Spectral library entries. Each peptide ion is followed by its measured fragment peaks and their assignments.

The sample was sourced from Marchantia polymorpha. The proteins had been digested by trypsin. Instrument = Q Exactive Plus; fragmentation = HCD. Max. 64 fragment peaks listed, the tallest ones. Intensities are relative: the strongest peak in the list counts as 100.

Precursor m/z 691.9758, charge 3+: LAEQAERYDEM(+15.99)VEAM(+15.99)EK
1. 157.133 / 100 "a2"
2. 185.128 / 84 "b2"
3. 816.850 / 59 "y13^2"
4. 913.392 / 57 "y15-64^2"
5. 948.911 / 50 "y16-64^2"
6. 945.388 / 40 "y15^2"
7. 784.843 / 39 "y13-64^2"
8. 881.387 / 38
9. 623.271 / 35 "y5"
10. 880.867 / 31 "y14^2"
11. 980.908 / 31 "y16^2"
12. 848.873 / 30 "y14-64^2"
13. 129.102 / 30 "y1-18"
14. 201.086 / 24 "internal AE"
15. 494.227 / 23 "y4"
16. 102.055 / 22 "immonium E"
17. 175.118 / 22
18. 240.097 / 21 "internal EQ-18"
19. 722.332 / 21 "y6"
20. 136.075 / 20 "immonium Y"
21. 147.112 / 19 "y1"
22. 749.326 / 18 "y12-64^2"
23. 916.910 / 17
24. 603.264 / 16 "b10^2"
25. 840.359 / 15
26. 1898.111 / 15
27. 872.365 / 15 "y14-17^2"
28. 559.271 / 14 "y5-64"
29. 314.171 / 14 "b3"
30. 781.825 / 13 "b13-18^2"
31. 972.398 / 13 "y16-17^2"
32. 130.086 / 13 "y1-17"
33. 101.072 / 12 "immonium Q"
34. 785.859 / 12
35. 670.634 / 12 "p-64^3"
36. 734.333 / 11
37. 120.081 / 11
38. 232.138 / 11
39. 1073.471 / 11
40. 781.321 / 11 "y12^2"
41. 423.188 / 11 "y3"
42. 276.156 / 10 "y2"
43. 110.071 / 10
44. 229.117 / 10 "internal VE"
45. 752.845 / 10
46. 930.920 / 9
47. 348.272 / 9
48. 952.551 / 9
49. 1066.905 / 9
50. 1004.406 / 9
51. 430.230 / 9 "y4-64"
52. 1532.556 / 9
53. 258.108 / 9 "internal EQ"
54. 258.144 / 9 "y2-18"
55. 183.112 / 9
56. 1205.528 / 9 "b10"
57. 431.059 / 9
58. 211.143 / 9
59. 1117.431 / 8
60. 442.229 / 8 "b4"
61. 331.195 / 8
62. 173.128 / 8
63. 1874.509 / 8
64. 635.269 / 8
P(correct): 0.99